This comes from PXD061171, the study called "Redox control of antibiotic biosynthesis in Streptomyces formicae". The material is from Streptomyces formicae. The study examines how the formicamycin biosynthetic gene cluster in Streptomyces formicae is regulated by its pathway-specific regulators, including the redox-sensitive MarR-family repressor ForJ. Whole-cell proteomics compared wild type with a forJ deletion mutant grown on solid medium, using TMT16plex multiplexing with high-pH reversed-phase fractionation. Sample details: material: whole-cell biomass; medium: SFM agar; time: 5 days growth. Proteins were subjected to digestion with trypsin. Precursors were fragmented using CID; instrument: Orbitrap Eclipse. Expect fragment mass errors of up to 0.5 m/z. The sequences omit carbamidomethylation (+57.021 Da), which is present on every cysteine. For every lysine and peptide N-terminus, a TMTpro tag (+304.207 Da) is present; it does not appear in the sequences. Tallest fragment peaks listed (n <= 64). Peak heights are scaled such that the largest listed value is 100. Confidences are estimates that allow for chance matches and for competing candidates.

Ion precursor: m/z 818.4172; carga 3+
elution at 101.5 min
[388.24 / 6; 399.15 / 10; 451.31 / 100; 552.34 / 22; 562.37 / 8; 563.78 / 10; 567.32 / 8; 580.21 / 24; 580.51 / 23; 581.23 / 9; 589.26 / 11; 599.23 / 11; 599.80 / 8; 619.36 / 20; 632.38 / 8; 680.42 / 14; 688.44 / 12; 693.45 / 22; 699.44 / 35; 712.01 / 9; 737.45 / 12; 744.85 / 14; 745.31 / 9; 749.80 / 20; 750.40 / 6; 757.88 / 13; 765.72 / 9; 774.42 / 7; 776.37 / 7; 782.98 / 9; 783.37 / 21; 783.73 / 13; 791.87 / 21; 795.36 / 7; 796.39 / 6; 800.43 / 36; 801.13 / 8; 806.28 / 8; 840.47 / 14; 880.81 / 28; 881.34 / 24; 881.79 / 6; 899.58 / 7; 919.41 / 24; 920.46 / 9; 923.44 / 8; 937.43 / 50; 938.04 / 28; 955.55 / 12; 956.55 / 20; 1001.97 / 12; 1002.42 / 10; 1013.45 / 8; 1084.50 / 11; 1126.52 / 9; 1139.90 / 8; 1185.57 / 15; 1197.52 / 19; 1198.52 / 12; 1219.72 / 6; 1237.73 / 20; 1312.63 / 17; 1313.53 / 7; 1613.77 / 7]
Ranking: {"N(deam)FTETDLADWDFLEK": "95%"}
Modified residues: deamidation on N1
Explained intensity: 41%
Bonds covered: 10 of 14
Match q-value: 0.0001
Taxon: Streptomyces formicae
Peak labels: 451.31 -> y1, 580.21 -> y2, 693.45 -> y3, 840.47 -> y4, 955.55 -> y5, 567.32 -> b2, 1013.45 -> b6, 1126.52 -> b7, 563.78 -> b7 2+, 1197.52 -> b8, 599.23 -> b8 2+, 1312.63 -> b9, 749.80 -> b10 2+, 1613.77 -> b11, 880.81 -> b12 2+, 937.43 -> b13 2+, 1001.97 -> b14 2+, 562.37 -> y2-H2O, 712.01 -> y9-H2O 2+, 1198.52 -> b8 M+1, 1313.53 -> b9 M+1